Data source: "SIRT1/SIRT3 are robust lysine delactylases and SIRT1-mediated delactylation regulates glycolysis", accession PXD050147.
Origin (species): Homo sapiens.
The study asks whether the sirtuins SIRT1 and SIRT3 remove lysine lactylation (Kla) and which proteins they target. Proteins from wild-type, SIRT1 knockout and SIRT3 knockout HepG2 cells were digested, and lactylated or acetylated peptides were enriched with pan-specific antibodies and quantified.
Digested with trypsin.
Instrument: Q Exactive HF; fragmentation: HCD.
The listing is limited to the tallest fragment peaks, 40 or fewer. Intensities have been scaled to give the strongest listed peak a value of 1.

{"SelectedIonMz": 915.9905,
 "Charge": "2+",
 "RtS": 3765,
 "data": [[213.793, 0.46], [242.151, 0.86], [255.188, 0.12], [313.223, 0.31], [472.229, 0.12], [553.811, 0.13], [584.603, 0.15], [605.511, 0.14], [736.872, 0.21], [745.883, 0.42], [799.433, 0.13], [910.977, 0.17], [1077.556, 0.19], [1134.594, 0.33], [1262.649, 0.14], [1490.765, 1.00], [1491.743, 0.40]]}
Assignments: y(9) (1134.594), y(13) (1490.765), y(13)²⁺ (745.883), b(3) +LGA (242.151)
Peptide: LGAVPATSGPTTFK[Lactyl]QQR (30%) or another sequence or form (70%)